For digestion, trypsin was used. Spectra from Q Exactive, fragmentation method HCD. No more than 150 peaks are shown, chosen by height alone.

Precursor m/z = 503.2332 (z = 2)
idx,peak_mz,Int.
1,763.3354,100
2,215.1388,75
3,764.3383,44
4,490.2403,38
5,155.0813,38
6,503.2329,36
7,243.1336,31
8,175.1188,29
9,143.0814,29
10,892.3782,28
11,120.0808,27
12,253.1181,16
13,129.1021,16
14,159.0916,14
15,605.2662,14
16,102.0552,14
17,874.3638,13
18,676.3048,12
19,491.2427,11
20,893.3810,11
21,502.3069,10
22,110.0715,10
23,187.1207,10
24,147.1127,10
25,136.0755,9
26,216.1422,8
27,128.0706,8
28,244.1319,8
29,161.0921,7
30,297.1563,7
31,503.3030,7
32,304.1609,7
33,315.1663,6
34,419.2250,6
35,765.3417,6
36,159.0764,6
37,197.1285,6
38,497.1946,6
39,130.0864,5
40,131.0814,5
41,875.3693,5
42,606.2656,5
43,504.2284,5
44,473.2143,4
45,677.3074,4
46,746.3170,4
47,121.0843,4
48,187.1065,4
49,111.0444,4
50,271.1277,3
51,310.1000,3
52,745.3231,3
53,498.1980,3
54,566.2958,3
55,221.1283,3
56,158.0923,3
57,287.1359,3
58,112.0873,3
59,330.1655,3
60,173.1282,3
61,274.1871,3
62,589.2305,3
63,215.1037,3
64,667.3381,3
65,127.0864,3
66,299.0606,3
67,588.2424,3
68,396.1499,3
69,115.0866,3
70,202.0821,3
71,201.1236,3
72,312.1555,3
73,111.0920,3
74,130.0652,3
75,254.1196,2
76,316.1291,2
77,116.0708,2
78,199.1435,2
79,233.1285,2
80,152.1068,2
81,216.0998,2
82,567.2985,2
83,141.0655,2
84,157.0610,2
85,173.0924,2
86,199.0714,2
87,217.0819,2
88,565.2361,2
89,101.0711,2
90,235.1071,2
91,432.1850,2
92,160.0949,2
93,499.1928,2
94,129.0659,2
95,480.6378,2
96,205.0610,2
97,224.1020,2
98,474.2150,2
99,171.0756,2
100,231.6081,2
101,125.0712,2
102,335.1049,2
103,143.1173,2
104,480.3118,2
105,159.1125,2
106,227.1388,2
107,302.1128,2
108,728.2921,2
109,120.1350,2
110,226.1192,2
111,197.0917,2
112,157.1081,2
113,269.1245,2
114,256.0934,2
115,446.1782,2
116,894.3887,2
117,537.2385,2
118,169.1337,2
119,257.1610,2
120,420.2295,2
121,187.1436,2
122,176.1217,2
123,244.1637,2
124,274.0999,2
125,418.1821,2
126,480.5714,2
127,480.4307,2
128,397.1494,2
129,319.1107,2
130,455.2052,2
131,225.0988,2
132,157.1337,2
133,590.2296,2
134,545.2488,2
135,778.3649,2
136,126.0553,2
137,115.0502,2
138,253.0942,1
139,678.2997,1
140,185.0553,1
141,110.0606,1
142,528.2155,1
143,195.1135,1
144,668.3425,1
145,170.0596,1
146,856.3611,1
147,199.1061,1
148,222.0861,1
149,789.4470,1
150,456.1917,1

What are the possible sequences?
LESADWER (prob. 99%)

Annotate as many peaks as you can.
175.1188 -> y1; 304.1609 -> y2; 490.2403 -> y3; 605.2662 -> y4; 676.3048 -> y5; 763.3354 -> y6; 892.3782 -> y7; 243.1336 -> b2; 330.1655 -> b3; 157.1081 -> y1-H2O; 158.0923 -> y1-NH3; 287.1359 -> y2-NH3; 473.2143 -> y3-NH3; 588.2424 -> y4-NH3; 745.3231 -> y6-H2O; 874.3638 -> y7-H2O; 312.1555 -> b3-H2O; 215.1388 -> a2; 503.2329 -> p++; 131.0814 -> internal SA-CO; 141.0655 -> internal SA-H2O; 159.0764 -> internal SA; 199.0714 -> internal ES-H2O; 217.0819 -> internal ES; 302.1128 -> internal DW; 316.1291 -> internal WE; 102.0552 -> imm E; 112.0873 -> imm R-NH3; 159.0916 -> imm W; 160.0949 -> imm W isotope; 176.1217 -> y1 isotope; 216.1422 -> a2 isotope; 474.2150 -> y3-NH3 isotope; 491.2427 -> y3 isotope; 606.2656 -> y4 isotope; 677.3074 -> y5 isotope; 764.3383 -> y6 isotope; 765.3417 -> y6 2nd isotope; 875.3693 -> y7-H2O isotope; 893.3810 -> y7 isotope; 894.3887 -> y7 2nd isotope

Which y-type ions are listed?
y1, y2, y3, y4, y5, y6 and y7.

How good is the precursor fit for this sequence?
Expected m/z 503.2354; deviation -4.4 ppm.